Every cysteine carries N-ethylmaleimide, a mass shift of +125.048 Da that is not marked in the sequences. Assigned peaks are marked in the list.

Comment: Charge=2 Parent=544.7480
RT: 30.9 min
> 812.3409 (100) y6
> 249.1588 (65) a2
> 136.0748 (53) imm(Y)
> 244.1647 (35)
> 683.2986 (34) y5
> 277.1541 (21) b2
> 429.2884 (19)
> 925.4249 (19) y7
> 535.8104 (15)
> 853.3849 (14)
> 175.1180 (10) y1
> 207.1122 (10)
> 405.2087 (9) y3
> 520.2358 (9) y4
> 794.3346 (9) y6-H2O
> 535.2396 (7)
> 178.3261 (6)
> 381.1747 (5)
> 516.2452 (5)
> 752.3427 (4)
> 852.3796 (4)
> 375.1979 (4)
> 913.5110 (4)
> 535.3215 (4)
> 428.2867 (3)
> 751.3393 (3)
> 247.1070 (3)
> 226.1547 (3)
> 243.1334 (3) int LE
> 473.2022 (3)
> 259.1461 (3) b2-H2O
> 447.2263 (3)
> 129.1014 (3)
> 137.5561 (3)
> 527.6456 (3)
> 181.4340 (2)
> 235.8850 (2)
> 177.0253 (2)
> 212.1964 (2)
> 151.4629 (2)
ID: YLEYDTER
Reliability: 99%
Calculated monoisotopic mass: 1087.4822 Da | Precursor mass error: -0.7 ppm | Intensity explained: 66% | Cleavages seen: 6 of 7 | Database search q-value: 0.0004 | Measured neutral mass: 1087.481 Da | Specificity: one end was not made by the enzyme | Order not shown by the fragments: T6-E7

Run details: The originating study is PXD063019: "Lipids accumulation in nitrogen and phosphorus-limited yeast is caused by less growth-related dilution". Species in the dataset: Yarrowia lipolytica and Rhodotorula toruloides. Sample details: strain: IFO0880; material: cells; method: label-free data-dependent acquisition, Orbitrap Fusion Lumos. Enzyme used for proteolysis: trypsin. Precursors were fragmented using HCD.